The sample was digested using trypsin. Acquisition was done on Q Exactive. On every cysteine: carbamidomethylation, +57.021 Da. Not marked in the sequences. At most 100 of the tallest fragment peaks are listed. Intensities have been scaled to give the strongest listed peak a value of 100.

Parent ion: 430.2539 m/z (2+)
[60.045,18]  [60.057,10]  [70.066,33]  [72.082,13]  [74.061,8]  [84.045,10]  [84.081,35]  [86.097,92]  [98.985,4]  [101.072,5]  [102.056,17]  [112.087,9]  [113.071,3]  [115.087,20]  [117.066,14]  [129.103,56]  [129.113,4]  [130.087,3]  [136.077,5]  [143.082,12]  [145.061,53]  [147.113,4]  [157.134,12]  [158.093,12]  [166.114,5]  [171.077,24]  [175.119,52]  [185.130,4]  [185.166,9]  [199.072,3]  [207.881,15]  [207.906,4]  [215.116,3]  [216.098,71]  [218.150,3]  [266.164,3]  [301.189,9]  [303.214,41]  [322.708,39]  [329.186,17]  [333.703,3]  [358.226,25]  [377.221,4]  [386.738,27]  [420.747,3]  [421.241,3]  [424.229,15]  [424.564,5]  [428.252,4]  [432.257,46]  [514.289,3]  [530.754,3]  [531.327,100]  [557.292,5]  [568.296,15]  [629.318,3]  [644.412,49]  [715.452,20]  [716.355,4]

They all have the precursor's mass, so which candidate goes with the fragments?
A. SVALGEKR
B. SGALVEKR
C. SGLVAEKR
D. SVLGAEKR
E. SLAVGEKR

The answer is B.

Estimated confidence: confident
Annotated peaks: [(531.327, "y4"), (86.097, "imm L/I"), (216.098, "b3"), (145.061, "b2"), (175.119, "y1"), (644.412, "y5"), (432.257, "y3"), (303.214, "y2"), (322.708, "y5++"), (84.081, "imm K-NH3"), (386.738, "y7++"), (358.226, "y6++"), (715.452, "y6"), (60.045, "a1"), (102.056, "imm E"), (329.186, "b4"), (117.066, "a2"), (72.082, "imm V"), (157.134, "internal-AL-CO"), (158.093, "y1-NH3"), (84.045, "imm E-H2O"), (301.189, "a4"), (112.087, "imm R-NH3"), (557.292, "b6"), (185.130, "internal-AL"), (428.252, "b5"), (129.113, "imm R"), (266.164, "y4++")]